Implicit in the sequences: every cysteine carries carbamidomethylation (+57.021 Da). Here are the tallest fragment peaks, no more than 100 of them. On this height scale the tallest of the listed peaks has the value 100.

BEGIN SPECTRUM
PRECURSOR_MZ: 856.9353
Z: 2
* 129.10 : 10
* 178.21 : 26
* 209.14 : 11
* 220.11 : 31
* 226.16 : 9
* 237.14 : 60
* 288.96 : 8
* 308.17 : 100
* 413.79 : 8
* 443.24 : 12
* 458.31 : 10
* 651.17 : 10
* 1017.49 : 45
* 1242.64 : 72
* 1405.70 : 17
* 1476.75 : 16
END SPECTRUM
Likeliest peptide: VHAYPKPDITWEEK, probability 0.90
PTMs: none; Molecular formula: C80H117N19O23; Precursor mass error: -0.5 ppm; Protein match: Hemolin (LOC113500009, A0A7E5W7H7); Neutral mass: 1711.856 Da; Residues whose order the peaks leave open: V1-H2, P5-K6, P7-K14
What each peak is:
  129.10 y1-H2O
  209.14 a2
  226.16 int(PK)
  237.14 b2
  308.17 b3
  1017.49 y8
  1242.64 y10
  1405.70 y11
  1476.75 y12

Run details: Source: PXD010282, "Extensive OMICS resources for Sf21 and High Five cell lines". Organisms in this study: Spodoptera frugiperda and Trichoplusia ni. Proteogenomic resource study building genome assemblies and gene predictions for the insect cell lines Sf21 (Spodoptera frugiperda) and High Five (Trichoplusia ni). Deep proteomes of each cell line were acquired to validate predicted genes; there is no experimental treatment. Conditions of this sample: strain: High Five; material: cells; extract: tryptic peptides, high pH reversed-phase prefractionated; method: MaxQuant Andromeda peak list, HCD FTMS. Proteolytic enzyme: trypsin. Fragment m/z values are singly charged equivalents where a charge could be assigned, and as recorded otherwise.